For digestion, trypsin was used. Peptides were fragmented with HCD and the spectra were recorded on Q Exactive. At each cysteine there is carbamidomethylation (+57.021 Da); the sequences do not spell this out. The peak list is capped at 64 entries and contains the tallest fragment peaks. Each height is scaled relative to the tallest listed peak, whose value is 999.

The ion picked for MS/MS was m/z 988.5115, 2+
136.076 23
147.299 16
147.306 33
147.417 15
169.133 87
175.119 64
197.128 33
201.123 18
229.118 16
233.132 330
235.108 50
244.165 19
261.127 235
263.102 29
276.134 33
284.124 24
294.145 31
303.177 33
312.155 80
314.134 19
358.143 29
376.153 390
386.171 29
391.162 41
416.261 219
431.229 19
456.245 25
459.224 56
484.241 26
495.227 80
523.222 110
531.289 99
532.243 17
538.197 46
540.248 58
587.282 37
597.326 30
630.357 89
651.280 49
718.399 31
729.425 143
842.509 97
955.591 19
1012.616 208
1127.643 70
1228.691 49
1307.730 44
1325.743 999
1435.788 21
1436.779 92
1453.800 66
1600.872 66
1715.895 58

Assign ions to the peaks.
175.119,y1 +R
303.177,y2 +Q
416.261,y3 +I
531.289,y4 +D
630.357,y5 +V
729.425,y6 +V
842.509,y7 +I
955.591,y8 +L
1012.616,y9 +G
1127.643,y10 +D
1228.691,y11 +T
1325.743,y12 +P
1453.800,y13 +Q
1600.872,y14 +F
1715.895,y15 +D
261.127,b2 +M[Oxidation]I
376.153,b3 +D
523.222,b4 +F
651.280,b5 +Q
1307.730,y12-18
1435.788,y13-18
1436.779,y13-17
718.399,y13-18(2+)
197.128,b2-64
312.155,b3-64
358.143,b3-18
459.224,b4-64
587.282,b5-64
233.132,a2
495.227,a4
201.123,int(ID-28)
229.118,int(ID)
235.108,int(DF-28)
263.102,int(DF)
276.134,int(FQ)
314.134,int(PTD)
391.162,int(DFQ)
456.245,int(VDIQ)
484.241,int(PTDGL)
597.326,int(PTDGLI)

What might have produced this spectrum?
M[Oxidation]IDFQPTDGLIVVDIQR
P(correct): 99%
Competing matches: -

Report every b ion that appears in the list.
b2, b3, b4 and b5.